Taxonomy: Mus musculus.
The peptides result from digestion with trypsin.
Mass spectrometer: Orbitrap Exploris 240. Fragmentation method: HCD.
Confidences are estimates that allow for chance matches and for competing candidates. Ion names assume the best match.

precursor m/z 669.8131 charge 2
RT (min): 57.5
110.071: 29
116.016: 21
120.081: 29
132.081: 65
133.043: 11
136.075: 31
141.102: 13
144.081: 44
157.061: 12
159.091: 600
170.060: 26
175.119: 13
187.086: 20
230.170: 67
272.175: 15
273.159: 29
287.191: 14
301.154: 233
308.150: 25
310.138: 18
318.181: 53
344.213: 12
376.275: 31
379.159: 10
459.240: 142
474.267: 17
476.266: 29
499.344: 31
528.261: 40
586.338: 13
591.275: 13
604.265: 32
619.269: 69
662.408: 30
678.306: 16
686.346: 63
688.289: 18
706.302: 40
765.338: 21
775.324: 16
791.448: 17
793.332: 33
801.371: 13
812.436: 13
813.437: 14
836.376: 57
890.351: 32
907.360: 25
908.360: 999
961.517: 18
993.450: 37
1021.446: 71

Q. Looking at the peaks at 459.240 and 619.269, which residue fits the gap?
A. Taking the difference yields 160.029, in agreement with cysteine (C) with carbamidomethylation, residue mass 160.031.

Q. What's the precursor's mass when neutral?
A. 1337.612 Da, from (m/z − 1.00728) × 2.

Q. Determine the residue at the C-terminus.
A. Leucine or isoleucine, written L/I.

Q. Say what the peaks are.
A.
  133.043 imm C(cam)
  159.091 imm W
  230.170 whole tag
  287.191 b1
  318.181 y2
  344.213 b2
  459.240 b3
  591.275 a4
  619.269 b4
  678.306 a5
  688.289 b5-H2O
  706.302 b5
  765.338 a6
  775.324 b6-H2O
  793.332 b6
  890.351 b7-H2O
  908.360 b7
  993.450 a8
  1021.446 b8

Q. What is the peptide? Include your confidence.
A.
  (+229.16)-GGDC(+57.02)SSDIWI (confidence 99%)

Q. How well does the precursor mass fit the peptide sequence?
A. Calculated m/z 669.8135 implies an error of -0.6 ppm.

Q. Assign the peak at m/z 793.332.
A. Peak at m/z 793.332, assigned b6: the first 6 residues (GGDCSS), charge 1+.